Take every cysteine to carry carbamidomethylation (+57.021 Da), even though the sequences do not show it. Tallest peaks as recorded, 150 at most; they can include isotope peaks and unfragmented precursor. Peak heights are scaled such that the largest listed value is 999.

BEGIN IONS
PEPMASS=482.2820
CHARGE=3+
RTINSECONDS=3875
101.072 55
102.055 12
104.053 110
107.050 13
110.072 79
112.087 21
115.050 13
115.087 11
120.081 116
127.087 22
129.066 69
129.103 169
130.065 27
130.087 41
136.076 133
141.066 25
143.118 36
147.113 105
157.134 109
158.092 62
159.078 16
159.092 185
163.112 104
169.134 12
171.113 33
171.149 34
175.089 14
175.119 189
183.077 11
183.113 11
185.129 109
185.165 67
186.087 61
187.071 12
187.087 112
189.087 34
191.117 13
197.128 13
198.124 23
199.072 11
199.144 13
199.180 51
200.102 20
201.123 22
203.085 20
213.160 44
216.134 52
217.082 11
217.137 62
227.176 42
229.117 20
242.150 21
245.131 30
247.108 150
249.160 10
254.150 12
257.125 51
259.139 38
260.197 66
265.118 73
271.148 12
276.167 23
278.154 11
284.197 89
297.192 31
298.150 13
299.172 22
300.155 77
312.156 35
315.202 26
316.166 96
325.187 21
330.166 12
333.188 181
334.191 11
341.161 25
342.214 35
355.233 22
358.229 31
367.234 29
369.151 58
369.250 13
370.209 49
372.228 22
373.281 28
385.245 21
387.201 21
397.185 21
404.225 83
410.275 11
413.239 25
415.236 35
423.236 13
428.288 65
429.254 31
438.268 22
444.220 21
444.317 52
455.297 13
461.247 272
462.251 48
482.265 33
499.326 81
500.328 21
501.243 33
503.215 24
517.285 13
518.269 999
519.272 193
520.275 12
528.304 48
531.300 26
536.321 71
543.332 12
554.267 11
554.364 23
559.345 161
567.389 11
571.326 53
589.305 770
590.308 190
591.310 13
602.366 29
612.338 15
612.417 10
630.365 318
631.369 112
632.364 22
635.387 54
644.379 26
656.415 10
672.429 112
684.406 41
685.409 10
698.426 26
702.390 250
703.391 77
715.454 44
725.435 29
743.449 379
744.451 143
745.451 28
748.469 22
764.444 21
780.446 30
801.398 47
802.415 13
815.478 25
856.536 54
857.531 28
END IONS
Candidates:
* SKVLAMILAGGAGTR: firm, 98%
Modified residues: none | Molecular formula: C62H113N19O18S | Share of listed intensity explained: 65% | Bond coverage: 13 of 14 | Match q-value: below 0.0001 | Protein match: Glucose-1-phosphate adenylyltransferase (glgC, Q1DC47) | Location: 2-16 | Order taken from the database: S1-K2
Fragment annotation:
101.072	int. AG-CO
104.053	immonium M
112.087	immonium R-NH3
115.050	int. GG
129.066	int. AG
141.066	int. GT-H2O
157.134	int. LA-CO
158.092	y1-NH3
159.078	int. GT
175.089	int. AM-CO
175.119	y1
185.129	int. LA
185.165	int. VL-CO
186.087	int. AGG
198.124	b2-H2O
199.180	int. IL-CO
203.085	int. AM
213.160	int. VL
216.134	b2
217.137	int. MI-CO
227.176	int. IL
242.150	int. LAG
245.131	int. MI
257.125	int. AGGA
259.139	y2-NH3
276.167	y2
284.197	int. VLA
297.192	b3-H2O
299.172	int. LAGG
315.202	b3
316.166	y3-NH3
333.188	y3
334.191	y3 isotope
355.233	int. ILAG
372.228	b7^2
387.201	y4-NH3
404.225	y4
410.275	b4-H2O
415.236	int. VLAM
428.288	b4
429.254	int. LAMI
444.220	y5-NH3
461.247	y5
462.251	y5 isotope
499.326	b5
500.328	b5 isotope
501.243	y6-NH3
518.269	y6
519.272	y6 isotope
520.275	y6 2nd isotope
589.305	y7
590.308	y7 isotope
591.310	y7 2nd isotope
602.366	a6
630.365	b6
631.369	b6 isotope
702.390	y8
703.391	y8 isotope
715.454	a7
725.435	b7-H2O
743.449	b7
744.451	b7 isotope
745.451	b7 2nd isotope
815.478	y9
856.536	b8

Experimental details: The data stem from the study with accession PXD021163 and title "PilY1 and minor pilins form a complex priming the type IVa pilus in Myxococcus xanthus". The material is from Myxococcus xanthus DK 1622. The sample: strain: DK1622 derivative. The protease here was trypsin. Mass spectrometer: Q Exactive.